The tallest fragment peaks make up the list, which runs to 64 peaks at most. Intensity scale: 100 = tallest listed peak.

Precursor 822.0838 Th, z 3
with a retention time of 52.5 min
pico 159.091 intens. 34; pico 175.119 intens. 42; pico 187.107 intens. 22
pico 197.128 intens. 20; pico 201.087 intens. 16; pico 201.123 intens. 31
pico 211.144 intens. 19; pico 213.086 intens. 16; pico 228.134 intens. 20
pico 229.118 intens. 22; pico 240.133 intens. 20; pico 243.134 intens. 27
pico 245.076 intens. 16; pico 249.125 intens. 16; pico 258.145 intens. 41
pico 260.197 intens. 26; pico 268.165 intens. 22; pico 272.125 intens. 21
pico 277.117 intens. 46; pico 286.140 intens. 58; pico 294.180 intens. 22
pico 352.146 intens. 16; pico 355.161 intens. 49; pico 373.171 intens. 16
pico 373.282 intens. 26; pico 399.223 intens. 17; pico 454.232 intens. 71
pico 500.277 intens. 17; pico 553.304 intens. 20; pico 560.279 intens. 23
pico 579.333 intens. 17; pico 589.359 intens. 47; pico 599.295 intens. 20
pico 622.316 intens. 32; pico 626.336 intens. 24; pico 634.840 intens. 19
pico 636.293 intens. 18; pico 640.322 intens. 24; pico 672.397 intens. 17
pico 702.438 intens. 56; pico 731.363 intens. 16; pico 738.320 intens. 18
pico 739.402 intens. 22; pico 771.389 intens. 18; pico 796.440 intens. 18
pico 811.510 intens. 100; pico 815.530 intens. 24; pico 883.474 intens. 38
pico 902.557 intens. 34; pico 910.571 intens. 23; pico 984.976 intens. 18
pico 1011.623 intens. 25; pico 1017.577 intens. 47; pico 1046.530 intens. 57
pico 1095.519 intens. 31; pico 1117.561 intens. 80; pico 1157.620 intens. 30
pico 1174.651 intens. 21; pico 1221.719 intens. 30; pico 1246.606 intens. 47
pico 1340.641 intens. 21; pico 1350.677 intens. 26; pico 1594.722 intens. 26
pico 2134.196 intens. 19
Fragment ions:
454.232  b5-H2O
1046.530  y19 2+
702.438  y6
355.161  b4-H2O
1017.577  y9
589.359  y5
902.557  y8
373.282  y3
1594.722  y14
1350.677  y12
260.197  y2
815.530  y7
640.322  b7-H2O
739.402  b8-H2O
272.125  b3
553.304  b6-H2O
731.363  y13-H2O 2+
373.171  b4
Top hit: AAETVVSVIDEEGM[+15.9949]DSLLSELLK
Chance of being right: 99%
Alternatives: none in contention
Formula: C105H178N24O41S; Calculated monoisotopic mass: 2463.2302 Da; Precursor error: -0.3 ppm; Share of listed intensity explained: 32%; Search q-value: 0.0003; Residues the ladder does not order: A1-E3, V5-I9, D10-E11, E12-M14, S19-E20, L22-K23

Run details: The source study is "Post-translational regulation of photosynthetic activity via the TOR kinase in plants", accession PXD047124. The sample under study is from Nicotiana benthamiana. The sample: material: leaf; treatment: biotin labelling; time: 30 min; extract: streptavidin enrichment of biotinylated proteins. Digestion enzyme: trypsin. The fragmentation method was HCD, and the measurements were made on Q Exactive.